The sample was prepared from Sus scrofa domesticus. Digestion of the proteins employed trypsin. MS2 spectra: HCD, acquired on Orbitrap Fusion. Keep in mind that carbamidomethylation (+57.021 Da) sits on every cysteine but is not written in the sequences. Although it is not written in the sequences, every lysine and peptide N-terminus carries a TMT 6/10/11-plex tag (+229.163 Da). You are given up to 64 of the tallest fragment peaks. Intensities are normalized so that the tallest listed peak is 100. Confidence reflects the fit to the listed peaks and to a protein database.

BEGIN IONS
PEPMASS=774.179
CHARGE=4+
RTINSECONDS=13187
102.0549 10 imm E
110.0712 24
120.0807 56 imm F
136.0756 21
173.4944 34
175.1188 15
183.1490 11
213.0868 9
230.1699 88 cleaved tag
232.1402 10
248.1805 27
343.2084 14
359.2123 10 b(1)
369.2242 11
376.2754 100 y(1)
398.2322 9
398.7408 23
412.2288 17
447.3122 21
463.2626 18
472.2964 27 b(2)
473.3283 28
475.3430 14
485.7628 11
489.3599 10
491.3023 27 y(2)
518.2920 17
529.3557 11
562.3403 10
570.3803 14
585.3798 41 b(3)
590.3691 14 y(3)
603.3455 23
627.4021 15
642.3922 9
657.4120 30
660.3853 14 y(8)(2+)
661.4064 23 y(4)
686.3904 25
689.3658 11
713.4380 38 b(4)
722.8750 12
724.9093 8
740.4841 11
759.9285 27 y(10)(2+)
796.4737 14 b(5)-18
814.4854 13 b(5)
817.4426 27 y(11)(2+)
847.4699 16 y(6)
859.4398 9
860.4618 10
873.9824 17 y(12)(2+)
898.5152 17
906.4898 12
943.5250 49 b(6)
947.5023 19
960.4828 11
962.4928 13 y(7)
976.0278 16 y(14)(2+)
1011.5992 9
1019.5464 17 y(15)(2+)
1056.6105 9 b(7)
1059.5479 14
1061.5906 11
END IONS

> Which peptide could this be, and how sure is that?
ELLQTELSGFLDAQKDADAVDK
Estimated probability: 0.99

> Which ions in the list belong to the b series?
b1, b2, b3, b4, b5, b6 and b7.

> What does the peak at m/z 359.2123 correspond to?
What appears at m/z 359.2123 is b(1), namely the first residue (E), charge 1+.

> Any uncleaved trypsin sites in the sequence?
1 in total, after K15.